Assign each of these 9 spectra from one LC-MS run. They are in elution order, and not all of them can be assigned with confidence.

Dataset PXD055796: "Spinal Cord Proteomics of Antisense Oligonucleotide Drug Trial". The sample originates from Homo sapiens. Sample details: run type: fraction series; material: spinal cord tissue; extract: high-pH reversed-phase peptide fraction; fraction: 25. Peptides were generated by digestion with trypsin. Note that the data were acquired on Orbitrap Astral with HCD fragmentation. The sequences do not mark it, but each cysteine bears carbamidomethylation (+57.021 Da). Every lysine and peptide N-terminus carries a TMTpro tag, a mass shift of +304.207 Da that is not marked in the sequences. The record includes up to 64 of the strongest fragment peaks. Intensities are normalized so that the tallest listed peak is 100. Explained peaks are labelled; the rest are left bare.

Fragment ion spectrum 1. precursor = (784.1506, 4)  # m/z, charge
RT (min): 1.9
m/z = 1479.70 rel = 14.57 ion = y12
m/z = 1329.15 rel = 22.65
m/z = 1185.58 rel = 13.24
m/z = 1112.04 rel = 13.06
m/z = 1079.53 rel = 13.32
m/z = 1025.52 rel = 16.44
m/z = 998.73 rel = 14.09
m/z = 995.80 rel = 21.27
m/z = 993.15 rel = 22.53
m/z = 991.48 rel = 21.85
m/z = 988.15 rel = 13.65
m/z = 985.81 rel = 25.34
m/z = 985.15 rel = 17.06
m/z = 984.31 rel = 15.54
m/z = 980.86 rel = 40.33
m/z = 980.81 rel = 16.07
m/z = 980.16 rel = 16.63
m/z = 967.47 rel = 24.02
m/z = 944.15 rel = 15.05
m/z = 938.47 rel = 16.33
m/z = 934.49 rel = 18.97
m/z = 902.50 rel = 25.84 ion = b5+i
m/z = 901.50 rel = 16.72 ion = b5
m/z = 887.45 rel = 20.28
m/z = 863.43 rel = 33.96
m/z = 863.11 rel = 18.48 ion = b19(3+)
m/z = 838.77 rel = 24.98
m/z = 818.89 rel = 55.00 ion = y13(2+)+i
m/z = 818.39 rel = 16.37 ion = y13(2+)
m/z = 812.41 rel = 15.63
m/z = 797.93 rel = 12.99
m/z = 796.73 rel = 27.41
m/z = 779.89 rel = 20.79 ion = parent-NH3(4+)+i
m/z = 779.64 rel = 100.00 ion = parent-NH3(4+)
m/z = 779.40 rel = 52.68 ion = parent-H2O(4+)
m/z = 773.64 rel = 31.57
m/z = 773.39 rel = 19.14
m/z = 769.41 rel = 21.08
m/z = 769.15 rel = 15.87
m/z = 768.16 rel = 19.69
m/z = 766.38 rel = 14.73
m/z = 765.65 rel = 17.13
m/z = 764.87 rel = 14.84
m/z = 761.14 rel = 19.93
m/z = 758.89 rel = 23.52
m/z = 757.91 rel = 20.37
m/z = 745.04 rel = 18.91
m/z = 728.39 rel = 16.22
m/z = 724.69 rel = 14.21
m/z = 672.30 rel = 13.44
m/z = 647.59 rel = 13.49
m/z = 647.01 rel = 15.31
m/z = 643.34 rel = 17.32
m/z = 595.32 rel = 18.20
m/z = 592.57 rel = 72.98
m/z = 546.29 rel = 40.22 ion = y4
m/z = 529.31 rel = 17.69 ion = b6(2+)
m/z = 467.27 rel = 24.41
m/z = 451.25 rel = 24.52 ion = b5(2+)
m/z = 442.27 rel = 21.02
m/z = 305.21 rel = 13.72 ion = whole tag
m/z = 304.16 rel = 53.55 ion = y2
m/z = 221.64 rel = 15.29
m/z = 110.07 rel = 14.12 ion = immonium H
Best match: ERPVDREPVDREPVVCHPDLEER picked at isotope +1, long shot, 35%

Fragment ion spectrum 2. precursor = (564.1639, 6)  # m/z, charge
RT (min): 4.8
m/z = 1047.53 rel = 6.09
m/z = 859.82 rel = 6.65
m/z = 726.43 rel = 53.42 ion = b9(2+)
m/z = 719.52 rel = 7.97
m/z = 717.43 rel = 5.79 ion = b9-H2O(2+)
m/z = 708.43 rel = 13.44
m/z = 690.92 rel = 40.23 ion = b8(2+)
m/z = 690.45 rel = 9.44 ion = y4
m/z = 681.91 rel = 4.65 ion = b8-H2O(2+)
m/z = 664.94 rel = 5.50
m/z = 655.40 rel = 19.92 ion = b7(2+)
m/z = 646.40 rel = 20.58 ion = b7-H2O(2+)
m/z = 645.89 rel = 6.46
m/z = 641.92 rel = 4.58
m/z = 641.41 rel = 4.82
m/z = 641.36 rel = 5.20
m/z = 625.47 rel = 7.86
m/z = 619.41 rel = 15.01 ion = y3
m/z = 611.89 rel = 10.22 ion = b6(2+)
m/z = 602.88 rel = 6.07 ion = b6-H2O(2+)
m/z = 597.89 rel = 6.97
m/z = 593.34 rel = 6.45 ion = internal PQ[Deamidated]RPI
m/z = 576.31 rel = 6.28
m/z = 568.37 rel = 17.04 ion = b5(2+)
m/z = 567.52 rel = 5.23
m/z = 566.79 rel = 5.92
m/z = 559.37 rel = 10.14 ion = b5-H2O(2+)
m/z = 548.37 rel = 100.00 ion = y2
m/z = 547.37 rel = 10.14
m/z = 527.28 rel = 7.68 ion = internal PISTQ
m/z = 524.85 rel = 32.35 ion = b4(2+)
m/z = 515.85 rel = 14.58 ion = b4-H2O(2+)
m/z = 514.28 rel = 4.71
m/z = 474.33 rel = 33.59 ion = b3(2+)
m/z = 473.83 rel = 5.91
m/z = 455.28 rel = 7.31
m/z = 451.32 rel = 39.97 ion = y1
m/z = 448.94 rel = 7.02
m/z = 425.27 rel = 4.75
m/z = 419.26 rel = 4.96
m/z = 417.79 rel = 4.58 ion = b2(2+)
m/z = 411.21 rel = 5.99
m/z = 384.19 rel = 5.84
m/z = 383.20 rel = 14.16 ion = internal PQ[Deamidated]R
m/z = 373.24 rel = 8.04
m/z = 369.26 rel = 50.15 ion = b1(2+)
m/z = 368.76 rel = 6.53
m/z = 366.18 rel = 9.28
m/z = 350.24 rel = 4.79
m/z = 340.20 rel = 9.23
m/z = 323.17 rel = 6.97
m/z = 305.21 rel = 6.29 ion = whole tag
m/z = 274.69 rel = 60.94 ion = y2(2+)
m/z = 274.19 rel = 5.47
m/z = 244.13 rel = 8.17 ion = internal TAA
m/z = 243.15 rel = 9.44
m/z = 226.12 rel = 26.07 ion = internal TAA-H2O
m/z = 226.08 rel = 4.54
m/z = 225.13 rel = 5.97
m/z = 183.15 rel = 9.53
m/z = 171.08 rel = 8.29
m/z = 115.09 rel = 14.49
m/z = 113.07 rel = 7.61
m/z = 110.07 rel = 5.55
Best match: KPLTSSSAAPQ[Deamidated]RPISTQRTAAAPK picked at isotope +2, long shot, 35%; else KPLTSSSAAPQRPISTQ[Deamidated]RTAAAPK picked at isotope +2, long shot, 30%; else KPLTSSSAAPQRPISTQRTAAAPK picked at isotope +3, long shot, 25%

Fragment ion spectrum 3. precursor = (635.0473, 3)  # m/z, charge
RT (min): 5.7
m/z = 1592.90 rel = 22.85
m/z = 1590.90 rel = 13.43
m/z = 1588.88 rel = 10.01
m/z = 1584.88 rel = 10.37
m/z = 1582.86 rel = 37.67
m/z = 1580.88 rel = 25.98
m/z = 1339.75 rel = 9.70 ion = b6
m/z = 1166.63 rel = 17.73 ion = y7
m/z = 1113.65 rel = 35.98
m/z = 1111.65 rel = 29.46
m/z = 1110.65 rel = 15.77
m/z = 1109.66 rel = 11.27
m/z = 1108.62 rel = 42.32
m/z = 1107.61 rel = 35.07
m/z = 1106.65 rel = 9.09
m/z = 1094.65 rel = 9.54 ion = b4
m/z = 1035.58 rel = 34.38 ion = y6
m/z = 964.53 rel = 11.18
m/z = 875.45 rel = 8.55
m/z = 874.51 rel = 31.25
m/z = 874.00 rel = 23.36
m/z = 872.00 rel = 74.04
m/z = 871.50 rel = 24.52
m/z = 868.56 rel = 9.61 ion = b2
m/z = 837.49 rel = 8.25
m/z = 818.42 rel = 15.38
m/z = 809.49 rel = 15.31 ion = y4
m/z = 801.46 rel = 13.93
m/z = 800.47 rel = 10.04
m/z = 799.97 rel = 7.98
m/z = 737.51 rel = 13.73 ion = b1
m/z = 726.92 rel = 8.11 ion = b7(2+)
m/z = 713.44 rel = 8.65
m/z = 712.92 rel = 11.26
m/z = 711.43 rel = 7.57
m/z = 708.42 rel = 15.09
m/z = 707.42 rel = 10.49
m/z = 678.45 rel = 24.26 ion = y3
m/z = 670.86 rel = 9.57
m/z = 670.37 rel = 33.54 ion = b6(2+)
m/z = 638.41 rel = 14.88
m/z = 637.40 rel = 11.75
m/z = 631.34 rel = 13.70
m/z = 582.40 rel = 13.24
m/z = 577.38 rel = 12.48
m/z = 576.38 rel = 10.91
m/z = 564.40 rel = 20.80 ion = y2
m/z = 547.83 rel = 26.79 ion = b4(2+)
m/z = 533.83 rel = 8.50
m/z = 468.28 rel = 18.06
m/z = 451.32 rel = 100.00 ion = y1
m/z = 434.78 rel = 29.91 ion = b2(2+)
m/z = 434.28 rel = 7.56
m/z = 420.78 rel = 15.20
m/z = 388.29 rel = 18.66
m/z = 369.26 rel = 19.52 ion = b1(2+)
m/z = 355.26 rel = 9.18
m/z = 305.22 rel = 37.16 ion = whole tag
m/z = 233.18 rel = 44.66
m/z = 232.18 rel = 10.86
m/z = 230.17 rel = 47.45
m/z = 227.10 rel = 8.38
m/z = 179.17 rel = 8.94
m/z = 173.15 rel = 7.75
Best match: KMPEMNIK, near certain, 99%
Theoretical neutral mass: 1902.1252 Da
Order taken from the database: P3-E4

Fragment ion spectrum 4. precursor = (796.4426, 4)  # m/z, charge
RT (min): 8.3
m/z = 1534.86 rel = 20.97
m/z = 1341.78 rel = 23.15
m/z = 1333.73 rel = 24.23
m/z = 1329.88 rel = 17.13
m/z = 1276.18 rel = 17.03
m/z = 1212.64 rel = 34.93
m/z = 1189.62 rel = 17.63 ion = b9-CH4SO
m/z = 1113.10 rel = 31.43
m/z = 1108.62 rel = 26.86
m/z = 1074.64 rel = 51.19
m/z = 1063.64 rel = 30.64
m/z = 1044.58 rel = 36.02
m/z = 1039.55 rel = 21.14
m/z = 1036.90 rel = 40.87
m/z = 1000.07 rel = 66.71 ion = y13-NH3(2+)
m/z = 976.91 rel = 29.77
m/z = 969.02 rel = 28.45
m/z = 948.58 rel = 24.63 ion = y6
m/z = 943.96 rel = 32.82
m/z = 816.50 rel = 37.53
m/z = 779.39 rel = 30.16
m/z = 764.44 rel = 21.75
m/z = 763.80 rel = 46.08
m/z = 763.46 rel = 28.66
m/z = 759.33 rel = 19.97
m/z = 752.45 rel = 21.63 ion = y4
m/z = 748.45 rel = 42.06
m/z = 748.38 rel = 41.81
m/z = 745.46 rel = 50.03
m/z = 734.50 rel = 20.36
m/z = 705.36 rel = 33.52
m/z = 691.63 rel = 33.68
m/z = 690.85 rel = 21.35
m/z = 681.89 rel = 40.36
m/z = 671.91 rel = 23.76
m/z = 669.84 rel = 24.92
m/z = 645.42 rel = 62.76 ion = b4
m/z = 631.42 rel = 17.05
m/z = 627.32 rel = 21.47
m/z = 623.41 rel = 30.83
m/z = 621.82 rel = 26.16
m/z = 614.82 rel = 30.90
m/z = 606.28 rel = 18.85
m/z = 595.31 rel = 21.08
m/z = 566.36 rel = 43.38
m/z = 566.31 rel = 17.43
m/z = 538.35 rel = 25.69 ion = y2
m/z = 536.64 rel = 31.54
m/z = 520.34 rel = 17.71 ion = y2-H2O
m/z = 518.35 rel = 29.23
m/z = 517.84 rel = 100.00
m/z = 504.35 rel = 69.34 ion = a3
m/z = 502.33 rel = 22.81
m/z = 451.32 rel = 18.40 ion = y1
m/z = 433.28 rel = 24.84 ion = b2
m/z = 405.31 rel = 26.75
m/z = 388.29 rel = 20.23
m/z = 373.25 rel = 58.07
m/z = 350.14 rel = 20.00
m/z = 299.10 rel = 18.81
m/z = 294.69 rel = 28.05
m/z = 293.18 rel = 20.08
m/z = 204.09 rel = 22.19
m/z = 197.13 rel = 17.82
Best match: GAVLVCDM[Oxidation]SSNFLSKPVDVSK picked at isotope +1, toss-up, 40%

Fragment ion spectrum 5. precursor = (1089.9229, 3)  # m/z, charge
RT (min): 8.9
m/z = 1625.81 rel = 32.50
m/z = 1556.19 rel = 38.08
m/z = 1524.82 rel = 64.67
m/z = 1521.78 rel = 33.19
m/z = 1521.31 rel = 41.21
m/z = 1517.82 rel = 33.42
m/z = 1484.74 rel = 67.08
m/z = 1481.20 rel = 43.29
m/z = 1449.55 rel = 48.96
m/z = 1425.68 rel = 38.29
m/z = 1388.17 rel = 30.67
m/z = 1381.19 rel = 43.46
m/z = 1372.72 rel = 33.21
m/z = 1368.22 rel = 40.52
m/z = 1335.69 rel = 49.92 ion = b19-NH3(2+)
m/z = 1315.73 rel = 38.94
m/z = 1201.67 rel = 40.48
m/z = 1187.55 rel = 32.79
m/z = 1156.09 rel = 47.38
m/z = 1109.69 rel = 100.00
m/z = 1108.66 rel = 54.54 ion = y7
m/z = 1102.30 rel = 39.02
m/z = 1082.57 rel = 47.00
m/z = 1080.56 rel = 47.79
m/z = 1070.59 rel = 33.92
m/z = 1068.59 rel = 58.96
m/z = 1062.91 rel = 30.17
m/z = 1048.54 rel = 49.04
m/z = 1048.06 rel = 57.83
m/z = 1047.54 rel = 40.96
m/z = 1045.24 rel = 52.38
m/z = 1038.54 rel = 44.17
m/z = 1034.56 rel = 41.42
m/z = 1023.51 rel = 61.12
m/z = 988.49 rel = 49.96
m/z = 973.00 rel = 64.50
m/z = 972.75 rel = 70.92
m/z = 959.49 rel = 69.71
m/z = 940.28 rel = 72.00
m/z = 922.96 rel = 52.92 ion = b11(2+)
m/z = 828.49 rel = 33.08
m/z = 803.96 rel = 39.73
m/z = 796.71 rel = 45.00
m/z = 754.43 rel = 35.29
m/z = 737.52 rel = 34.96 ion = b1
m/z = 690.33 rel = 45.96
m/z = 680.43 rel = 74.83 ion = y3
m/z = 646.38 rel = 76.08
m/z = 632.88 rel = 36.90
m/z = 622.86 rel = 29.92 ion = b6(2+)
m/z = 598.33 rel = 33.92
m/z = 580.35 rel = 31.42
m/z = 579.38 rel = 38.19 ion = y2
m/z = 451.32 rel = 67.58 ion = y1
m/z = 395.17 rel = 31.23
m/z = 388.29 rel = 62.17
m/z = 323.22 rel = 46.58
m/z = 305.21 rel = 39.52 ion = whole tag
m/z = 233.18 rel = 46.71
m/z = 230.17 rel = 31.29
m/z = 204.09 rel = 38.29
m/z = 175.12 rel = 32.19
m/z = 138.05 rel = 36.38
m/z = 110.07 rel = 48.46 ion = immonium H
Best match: KGDTFSCM[Oxidation]VGHEALPLAFTQK picked at isotope +2, very likely, 90%
Theoretical neutral mass: 3264.7457 Da
Order taken from the database: G2-S6, C7-H11, E12-L14, P15-F18

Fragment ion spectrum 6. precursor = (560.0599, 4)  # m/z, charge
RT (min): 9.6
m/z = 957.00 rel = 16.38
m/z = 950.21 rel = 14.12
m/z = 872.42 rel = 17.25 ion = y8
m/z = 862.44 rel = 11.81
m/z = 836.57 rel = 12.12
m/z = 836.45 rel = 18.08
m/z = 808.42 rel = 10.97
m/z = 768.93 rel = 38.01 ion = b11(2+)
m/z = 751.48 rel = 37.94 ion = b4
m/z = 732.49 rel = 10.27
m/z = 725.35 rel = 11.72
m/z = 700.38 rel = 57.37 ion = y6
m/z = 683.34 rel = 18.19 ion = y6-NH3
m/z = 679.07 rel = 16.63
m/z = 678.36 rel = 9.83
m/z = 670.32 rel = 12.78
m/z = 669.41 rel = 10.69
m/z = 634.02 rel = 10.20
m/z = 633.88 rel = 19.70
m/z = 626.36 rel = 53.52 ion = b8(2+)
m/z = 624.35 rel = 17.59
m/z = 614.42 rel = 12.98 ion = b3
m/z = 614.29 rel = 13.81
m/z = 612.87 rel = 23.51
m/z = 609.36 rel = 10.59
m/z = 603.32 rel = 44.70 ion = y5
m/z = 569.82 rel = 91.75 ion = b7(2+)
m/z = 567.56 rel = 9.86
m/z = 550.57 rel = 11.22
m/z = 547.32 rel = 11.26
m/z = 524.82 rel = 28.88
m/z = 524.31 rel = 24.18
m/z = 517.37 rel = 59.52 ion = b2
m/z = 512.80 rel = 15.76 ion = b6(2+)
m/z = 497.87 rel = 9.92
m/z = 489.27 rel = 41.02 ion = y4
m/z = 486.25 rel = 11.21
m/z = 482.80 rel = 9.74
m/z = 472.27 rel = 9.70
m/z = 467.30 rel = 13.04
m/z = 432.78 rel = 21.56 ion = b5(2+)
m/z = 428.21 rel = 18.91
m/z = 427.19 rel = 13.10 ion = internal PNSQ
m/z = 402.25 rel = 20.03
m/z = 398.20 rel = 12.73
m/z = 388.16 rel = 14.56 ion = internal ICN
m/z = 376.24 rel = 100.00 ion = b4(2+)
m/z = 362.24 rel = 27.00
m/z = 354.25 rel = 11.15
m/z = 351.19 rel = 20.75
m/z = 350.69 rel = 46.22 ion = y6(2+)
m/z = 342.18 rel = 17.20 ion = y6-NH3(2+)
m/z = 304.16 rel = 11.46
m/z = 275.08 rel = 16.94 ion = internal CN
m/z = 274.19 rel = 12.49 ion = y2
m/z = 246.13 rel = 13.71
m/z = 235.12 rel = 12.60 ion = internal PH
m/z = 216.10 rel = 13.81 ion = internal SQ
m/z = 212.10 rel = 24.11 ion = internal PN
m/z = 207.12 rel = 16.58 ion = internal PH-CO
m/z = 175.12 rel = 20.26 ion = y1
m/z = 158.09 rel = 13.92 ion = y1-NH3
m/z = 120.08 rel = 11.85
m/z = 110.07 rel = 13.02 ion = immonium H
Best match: IVPHICNLLGDPNSQVR picked at isotope +1, near certain, 99%
Theoretical neutral mass: 2235.2119 Da
Order taken from the database: I1-V2, G10-D11, S14-Q15

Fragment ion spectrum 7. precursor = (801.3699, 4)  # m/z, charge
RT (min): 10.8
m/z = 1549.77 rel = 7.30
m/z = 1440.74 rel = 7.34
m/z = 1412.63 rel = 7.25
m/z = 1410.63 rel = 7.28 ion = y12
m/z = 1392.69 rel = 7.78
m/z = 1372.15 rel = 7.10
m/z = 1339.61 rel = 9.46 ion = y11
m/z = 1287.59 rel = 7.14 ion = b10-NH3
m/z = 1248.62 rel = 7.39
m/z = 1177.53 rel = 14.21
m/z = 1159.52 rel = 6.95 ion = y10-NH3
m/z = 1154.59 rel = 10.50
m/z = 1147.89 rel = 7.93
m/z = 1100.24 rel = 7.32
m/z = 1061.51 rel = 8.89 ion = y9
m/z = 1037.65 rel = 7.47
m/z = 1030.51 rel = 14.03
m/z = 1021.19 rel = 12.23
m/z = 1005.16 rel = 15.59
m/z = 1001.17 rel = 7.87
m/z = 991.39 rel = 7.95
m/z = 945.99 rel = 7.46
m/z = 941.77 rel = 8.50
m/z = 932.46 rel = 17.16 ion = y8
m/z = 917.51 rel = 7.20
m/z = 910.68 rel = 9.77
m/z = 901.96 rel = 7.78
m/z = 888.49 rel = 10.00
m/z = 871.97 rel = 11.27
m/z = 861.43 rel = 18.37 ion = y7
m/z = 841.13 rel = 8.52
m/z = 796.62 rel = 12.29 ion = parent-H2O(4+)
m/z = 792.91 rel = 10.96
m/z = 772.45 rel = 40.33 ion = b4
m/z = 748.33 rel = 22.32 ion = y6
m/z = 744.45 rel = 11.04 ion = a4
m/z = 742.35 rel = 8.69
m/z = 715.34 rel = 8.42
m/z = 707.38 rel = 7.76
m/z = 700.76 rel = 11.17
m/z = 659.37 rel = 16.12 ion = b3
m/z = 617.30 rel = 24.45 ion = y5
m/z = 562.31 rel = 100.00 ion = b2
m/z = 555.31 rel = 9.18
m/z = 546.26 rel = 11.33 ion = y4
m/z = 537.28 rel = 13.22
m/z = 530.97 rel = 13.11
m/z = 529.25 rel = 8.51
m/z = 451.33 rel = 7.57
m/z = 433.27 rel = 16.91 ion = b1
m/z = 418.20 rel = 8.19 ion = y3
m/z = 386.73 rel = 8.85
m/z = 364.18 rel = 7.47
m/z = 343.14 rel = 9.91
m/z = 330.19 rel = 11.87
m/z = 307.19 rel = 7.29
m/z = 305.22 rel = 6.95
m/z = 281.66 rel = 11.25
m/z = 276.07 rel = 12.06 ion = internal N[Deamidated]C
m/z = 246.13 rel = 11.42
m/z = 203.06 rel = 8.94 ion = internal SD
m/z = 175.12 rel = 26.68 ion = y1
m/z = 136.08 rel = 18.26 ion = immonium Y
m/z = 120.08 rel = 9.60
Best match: QEPLGSDSEGVN[Deamidated]CLAYDEAIMAQQDR picked at isotope +1, very likely, 90%
Theoretical neutral mass: 3200.4563 Da
Order taken from the database: G5-L14, Y16-D17, Q24-D25

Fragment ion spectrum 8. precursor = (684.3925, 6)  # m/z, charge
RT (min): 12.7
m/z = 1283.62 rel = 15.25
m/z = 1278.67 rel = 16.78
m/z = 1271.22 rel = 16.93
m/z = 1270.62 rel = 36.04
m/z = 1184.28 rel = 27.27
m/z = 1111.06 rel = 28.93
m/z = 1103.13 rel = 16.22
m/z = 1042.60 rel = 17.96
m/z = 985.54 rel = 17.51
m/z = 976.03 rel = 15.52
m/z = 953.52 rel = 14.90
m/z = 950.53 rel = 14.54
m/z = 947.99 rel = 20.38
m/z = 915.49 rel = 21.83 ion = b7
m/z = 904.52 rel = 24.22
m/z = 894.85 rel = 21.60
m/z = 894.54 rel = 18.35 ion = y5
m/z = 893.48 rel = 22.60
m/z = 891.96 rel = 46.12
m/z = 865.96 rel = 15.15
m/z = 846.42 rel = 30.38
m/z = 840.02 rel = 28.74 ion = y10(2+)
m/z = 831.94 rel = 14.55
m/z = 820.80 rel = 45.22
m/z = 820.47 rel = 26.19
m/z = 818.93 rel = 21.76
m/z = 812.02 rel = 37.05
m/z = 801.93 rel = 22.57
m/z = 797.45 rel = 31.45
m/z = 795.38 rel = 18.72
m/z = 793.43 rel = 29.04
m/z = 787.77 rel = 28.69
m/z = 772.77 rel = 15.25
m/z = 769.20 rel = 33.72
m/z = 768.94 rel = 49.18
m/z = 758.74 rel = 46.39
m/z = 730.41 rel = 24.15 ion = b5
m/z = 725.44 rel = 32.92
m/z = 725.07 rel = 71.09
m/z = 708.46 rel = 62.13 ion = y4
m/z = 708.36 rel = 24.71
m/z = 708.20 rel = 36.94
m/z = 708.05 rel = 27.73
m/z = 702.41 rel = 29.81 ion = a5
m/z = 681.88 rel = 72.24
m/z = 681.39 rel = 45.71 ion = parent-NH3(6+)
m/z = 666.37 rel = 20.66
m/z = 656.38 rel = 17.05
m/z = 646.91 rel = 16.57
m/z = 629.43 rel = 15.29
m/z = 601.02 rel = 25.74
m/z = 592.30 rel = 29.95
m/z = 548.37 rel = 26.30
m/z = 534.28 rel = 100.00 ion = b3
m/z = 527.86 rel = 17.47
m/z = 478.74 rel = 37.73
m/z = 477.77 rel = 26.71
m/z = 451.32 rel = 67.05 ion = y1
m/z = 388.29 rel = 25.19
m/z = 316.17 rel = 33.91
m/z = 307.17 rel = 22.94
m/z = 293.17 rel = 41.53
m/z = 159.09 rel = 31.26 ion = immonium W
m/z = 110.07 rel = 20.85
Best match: GDGPVQGIINFEQKESNGPVKVWGSIK picked at isotope +1, likely, 80%; else GDGPVQGIINFEQKESN[Deamidated]GPVKVWGSIK, long shot, 10%

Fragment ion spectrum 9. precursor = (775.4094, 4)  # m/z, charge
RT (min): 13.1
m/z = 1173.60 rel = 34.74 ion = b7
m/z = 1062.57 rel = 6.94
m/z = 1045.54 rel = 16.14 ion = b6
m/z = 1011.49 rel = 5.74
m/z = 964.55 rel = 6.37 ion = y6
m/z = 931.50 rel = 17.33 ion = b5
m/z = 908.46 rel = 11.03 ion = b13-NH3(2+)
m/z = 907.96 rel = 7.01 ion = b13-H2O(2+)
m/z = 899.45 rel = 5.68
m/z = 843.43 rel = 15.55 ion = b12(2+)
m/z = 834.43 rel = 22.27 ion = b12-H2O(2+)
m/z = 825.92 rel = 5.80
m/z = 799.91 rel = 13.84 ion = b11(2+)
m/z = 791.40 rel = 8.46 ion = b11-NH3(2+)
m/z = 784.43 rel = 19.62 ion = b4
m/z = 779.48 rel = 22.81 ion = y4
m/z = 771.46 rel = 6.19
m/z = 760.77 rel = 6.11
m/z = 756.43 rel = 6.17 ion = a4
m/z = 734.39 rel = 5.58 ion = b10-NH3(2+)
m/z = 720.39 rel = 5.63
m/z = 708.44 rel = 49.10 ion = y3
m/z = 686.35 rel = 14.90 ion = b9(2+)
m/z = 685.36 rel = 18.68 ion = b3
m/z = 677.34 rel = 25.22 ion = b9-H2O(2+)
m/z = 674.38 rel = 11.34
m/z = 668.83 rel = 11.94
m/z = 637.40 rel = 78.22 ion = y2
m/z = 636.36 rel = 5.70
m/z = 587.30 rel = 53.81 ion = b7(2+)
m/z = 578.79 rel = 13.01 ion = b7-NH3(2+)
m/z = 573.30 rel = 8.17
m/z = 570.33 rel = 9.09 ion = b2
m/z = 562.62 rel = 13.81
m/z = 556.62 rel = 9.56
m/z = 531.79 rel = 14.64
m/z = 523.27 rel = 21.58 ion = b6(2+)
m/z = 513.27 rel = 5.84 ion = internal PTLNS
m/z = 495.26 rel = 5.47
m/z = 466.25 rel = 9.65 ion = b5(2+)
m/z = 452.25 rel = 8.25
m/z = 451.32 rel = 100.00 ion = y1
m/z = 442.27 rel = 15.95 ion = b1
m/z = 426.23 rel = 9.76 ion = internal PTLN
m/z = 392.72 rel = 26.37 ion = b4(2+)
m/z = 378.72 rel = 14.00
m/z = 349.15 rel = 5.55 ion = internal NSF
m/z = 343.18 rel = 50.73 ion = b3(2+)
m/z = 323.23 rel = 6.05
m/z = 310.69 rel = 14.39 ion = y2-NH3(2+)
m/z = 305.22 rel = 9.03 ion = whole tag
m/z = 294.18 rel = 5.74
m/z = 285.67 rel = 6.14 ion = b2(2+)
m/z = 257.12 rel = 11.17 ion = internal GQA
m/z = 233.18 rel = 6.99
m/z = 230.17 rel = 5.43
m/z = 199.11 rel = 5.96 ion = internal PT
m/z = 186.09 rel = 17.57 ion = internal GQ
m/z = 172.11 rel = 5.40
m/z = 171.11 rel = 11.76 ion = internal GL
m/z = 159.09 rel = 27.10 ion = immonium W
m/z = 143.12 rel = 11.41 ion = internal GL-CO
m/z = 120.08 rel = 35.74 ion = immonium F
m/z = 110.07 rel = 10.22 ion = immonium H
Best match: HQDVFNQPTLNSFMGLGQAAWK picked at isotope +1, near certain, 99%
Theoretical neutral mass: 3096.6101 Da
Order taken from the database: P8-T9, L10-N11, F13-L16, G17-Q18